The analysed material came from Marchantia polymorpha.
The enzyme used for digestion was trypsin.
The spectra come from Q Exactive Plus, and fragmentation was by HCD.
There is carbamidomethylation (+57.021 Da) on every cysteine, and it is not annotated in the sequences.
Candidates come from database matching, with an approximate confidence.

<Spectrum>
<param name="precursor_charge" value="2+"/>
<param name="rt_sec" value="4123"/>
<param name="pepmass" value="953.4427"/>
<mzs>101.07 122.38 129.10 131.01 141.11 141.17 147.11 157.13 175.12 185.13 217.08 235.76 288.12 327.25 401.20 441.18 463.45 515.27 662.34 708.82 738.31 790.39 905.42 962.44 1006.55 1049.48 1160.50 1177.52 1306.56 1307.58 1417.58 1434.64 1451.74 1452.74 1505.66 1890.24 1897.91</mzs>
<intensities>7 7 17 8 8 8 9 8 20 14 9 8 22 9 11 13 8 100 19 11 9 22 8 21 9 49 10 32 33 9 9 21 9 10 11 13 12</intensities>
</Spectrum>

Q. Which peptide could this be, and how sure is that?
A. LASEAQEQSGDQFPGWR
Probability: 0.99
Competing matches: none

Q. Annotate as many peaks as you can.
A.
| m/z | ion |
|---|---|
| 101.07 | Imm-Q |
| 157.13 | a2+ |
| 175.12 | y1+ |
| 185.13 | b2+ |
| 217.08 | int SE |
| 288.12 | int ASE |
| 401.20 | b4+ |
| 515.27 | y4+ |
| 662.34 | y5+ |
| 708.82 | y12-H2O++ |
| 790.39 | y6+ |
| 905.42 | y7+ |
| 962.44 | y8+ |
| 1049.48 | y9+ |
| 1160.50 | y10-NH3+ |
| 1177.52 | y10+ |
| 1306.56 | y11+ |
| 1417.58 | y12-NH3+ |
| 1434.64 | y12+ |
| 1505.66 | y13+ |